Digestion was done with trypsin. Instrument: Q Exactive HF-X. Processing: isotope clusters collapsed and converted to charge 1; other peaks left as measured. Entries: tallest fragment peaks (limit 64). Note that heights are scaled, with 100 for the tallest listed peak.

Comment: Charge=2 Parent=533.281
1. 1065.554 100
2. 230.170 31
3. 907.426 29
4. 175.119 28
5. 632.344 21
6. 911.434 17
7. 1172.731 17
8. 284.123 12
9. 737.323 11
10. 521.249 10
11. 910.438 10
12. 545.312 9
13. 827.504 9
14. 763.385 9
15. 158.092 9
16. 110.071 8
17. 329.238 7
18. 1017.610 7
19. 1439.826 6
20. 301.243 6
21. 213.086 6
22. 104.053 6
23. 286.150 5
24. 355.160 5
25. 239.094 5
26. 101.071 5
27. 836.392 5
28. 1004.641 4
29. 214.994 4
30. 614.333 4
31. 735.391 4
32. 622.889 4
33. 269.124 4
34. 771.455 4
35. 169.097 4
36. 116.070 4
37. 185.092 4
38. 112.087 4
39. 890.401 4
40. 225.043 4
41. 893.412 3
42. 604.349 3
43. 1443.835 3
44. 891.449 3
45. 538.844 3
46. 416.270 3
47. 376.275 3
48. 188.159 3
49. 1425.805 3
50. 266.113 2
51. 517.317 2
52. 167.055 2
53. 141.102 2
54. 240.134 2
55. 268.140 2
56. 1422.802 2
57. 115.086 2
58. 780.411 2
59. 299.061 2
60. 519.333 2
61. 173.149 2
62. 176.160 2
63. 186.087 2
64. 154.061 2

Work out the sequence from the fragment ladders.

Converting the precursor at m/z 533.281 (2+) to neutral mass gives 1064.547 Da.

y ions: C-terminus first, starting mass water plus a proton (19.018):
y1 175.119: +156.101 = R
y 521.249: +346.130 = a gap of unknown composition
y 737.323: +216.074 = possibly D + T, or E + S
Delta mass, final y ion to intact peptide (MH+): 328.23 = V with the terminal +229.16

b ions, from the N-terminus, starting at a proton (1.007):
b1 329.238: +328.231 = V with the terminal +229.16
b2 416.270: +87.032 = S
b3 545.312: +129.042 = E
b4 632.344: +87.032 = S
b5 763.385: +131.041 = M
b6 891.449: +128.064 = Q
Final b -> MH+ less water: 156.10 = R

Calculated mass 1064.549 Da; matched peptide [TMT6plex]-VSESMQR.

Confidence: 98%
Fragment annotation: 101.071 imm Q, 104.053 imm M, 112.087 imm R-NH3, 158.092 y1-NH3, 175.119 y1, 230.170 cleaved tag, 286.150 y2-NH3, 301.243 a1, 329.238 b1, 416.270 b2, 517.317 a3, 521.249 y4, 545.312 b3, 604.349 a4, 614.333 b4-H2O, 632.344 b4, 735.391 a5, 737.323 y6, 763.385 b5, 891.449 b6, 1065.554 prec